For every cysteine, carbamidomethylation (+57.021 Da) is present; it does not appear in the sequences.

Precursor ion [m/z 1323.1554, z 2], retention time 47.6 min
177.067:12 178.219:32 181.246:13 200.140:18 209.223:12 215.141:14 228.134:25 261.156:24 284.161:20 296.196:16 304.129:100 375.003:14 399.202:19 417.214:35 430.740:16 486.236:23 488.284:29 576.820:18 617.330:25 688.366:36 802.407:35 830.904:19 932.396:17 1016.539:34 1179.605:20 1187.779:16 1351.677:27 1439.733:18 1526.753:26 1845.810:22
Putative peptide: TW[+15.9949]ILSIENFSSTAYTLNAENINK
Confidence in the match: 40%
Peak assignments:
177.067 12 ?
178.219 32 ?
181.246 13 ?
200.140 18 int LN-CO
209.223 12 ?
215.141 14 int TL
228.134 25 int LN
261.156 24 y2
284.161 20 ?
296.196 16 ?
304.129 100 b2
375.003 14 ?
399.202 19 b3-H2O
417.214 35 b3
430.740 16 ?
486.236 23 ?
488.284 29 y4
576.820 18 ?
617.330 25 b5
688.366 36 y6
802.407 35 y7
830.904 19 ?
932.396 17 ?
1016.539 34 y9
1179.605 20 y10
1187.779 16 ?
1351.677 27 y12
1439.733 18 ?
1526.753 26 ?
1845.810 22 ?

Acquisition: The sample originates from Flavobacterium johnsoniae UW101. Experimental condition: strain: UW101; extract: SDS-PAGE gel bands, trypsin digest. Proteins were proteolysed with trypsin. Instrument for these spectra: Orbitrap Fusion Lumos.